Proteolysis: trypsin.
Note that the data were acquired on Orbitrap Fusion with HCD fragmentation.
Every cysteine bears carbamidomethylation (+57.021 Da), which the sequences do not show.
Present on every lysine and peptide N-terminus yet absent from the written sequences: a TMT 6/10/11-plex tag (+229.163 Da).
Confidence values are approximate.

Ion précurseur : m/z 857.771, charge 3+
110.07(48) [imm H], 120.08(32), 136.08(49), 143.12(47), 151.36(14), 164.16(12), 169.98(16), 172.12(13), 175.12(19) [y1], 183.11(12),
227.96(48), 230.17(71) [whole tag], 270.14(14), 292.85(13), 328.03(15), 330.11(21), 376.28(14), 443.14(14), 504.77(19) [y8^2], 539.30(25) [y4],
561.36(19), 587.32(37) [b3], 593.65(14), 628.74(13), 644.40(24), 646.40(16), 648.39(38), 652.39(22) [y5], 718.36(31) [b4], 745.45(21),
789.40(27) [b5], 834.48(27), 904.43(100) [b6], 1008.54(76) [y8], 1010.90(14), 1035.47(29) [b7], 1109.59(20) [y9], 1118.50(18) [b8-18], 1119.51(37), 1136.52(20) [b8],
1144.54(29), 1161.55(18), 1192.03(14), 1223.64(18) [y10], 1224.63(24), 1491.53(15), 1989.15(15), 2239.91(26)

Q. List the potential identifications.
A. IEDMADMTVLNTPCVLHNLR
Match confidence: secure

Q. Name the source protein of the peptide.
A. Myosin heavy chain, muscle (Mhc, P05661), residues 88 to 107; it is shared, with other genes numbering 1.

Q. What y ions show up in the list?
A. y1, y4, y5, y8, y9 and y10.